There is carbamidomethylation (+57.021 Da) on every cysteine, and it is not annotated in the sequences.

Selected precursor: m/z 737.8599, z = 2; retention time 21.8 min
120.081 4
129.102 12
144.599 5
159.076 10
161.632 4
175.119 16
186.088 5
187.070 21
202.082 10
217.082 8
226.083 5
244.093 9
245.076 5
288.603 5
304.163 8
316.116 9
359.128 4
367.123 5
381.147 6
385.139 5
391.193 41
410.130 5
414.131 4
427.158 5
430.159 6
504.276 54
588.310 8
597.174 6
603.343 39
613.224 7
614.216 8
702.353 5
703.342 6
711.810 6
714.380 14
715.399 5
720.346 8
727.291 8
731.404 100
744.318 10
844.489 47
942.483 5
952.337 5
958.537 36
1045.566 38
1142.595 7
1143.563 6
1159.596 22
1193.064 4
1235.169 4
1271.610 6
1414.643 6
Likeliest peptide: AN(deam)ENSNIQVLSER
Estimated probability: 98%
Mods: deamidation on N2 | Elemental formula: C59H99N19O25 | Matched intensity: 80% | Bonds covered: 12 of 12 | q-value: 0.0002 | Residues whose order the peaks leave open: none
Peak assignments:
120.081 4 ?
129.102 12 ?
144.599 5 ?
159.076 10 a2
161.632 4 ?
175.119 16 y1
186.088 5 ?
187.070 21 b2
202.082 10 internal NS
217.082 8 internal SE
226.083 5 internal EN-H2O
244.093 9 internal EN
245.076 5 internal N(deam)E
288.603 5 ?
304.163 8 y2
316.116 9 b3
359.128 4 ?
367.123 5 ?
381.147 6 ?
385.139 5 ?
391.193 41 y3
410.130 5 ?
414.131 4 ?
427.158 5 ?
430.159 6 b4
504.276 54 y4
588.310 8 ?
597.174 6 ?
603.343 39 y5
613.224 7 b6-H2O
614.216 8 b6-NH3
702.353 5 y12++
703.342 6 ?
711.810 6 ?
714.380 14 y6-NH3
715.399 5 ?
720.346 8 ?
727.291 8 b7-NH3
731.404 100 y6
744.318 10 b7
844.489 47 y7
942.483 5 ?
952.337 5 ?
958.537 36 y8
1045.566 38 y9
1142.595 7 y10-NH3
1143.563 6 ?
1159.596 22 y10
1193.064 4 ?
1235.169 4 ?
1271.610 6 y11-NH3
1414.643 6 ?

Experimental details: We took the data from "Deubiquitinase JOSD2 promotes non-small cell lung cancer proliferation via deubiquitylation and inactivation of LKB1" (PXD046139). Organism of origin: Homo sapiens. The sample: material: cell lysate affinity pull-down. Protein digestion was performed with trypsin. The spectra come from Q Exactive Plus, and fragmentation was by HCD.